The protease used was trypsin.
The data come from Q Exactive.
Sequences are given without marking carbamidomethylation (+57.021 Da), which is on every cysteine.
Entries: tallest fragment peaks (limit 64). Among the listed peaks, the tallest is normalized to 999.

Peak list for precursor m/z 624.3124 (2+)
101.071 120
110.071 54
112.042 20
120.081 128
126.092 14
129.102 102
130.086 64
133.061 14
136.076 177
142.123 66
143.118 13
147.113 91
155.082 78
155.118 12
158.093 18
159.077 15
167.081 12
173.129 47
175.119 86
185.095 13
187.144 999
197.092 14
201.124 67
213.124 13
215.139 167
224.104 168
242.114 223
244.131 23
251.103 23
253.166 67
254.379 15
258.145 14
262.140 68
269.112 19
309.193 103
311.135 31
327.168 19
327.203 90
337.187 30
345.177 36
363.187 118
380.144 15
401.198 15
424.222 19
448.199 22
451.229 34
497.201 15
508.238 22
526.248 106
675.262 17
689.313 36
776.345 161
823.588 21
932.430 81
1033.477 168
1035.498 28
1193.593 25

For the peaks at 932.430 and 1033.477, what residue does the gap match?
Observed 101.047, residue mass 101.048, matched to threonine (T).

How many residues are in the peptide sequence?
11 amino acid residues.

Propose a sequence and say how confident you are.
TITGVSYYTDK
ID confidence: secure, 99%
Alternatives: none in contention

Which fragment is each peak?
129.10,y(1)-H2O
130.09,y(1)-NH3
136.08,Imm-Y
147.11,y(1)
159.08,int. TG
187.14,a(2)
215.14,b(2)
244.13,y(2)-H2O
251.10,int. SY
258.15,int. TGV
262.14,y(2)
345.18,y(3)-H2O
363.19,y(3)
380.14,int. YTD
508.24,y(4)-H2O
526.25,y(4)
689.31,y(5)
776.35,y(6)
932.43,y(8)
1033.48,y(9)

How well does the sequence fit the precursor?
Error in ppm: +1.7 (calculated m/z 624.3113).

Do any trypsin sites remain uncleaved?
No.